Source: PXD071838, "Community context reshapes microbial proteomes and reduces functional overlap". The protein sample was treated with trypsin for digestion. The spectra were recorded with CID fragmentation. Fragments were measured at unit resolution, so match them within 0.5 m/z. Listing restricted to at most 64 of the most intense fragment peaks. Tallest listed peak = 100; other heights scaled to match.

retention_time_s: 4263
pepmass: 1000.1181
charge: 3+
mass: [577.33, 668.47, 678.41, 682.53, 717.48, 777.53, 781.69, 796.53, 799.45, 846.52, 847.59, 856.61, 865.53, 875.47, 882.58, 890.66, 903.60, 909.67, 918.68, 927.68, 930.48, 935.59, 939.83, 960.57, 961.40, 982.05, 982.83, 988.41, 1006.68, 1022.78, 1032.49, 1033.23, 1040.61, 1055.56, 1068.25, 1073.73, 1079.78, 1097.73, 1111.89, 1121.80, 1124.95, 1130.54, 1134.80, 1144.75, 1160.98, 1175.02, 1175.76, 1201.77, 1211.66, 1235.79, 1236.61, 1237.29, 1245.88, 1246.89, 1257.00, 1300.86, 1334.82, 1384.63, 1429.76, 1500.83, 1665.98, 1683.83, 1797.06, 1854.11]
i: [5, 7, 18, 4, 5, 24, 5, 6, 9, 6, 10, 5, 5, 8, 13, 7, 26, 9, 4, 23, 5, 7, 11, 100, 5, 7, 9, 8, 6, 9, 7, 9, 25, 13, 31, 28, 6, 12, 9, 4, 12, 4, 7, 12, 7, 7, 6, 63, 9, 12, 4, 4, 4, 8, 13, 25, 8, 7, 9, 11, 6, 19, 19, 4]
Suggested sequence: NSEGVYTLAADQNADN(deam)VTEDIVTSEEGR, 50%; alternatively NSEGVYTLAADQN(deam)ADNVTEDIVTSEEGR, 35%; alternatively NSEGVYTLAADQ(deam)NADNVTEDIVTSEEGR, 10%
The peaks do not settle the modification site.
Protein match: LPXTG-motif cell wall anchor domain-containing protein/fimbrial isopeptide formation D2 domain-containing protein (SAMN02745229_01516, A0A1M5YIL5)
Taxon: Butyrivibrio fibrisolvens
Observed mass: 2997.332 Da
Peak assignments for the leading candidate: y5 = 577.33; y6 = 678.41; y7 = 777.53; y8 = 890.66; y10 = 1134.80; y11 = 1235.79; y16 2+ = 875.47; y17 2+ = 939.83; y19 2+ = 1032.49; y20 2+ = 1068.25; y21 2+ = 1124.95; y22 2+ = 1175.02; y23 2+ = 1257.00; b9 = 935.59; b10 = 1006.68; b11 = 1121.80; b17 2+ = 882.58; b21 2+ = 1111.89; b23 2+ = 1211.66; y17-H2O 2+ = 930.48; b8-H2O = 846.52; b8-NH3 = 847.59; b9-NH3 = 918.68; y12 or y25 2+ = 1334.82; y11 13C = 1236.61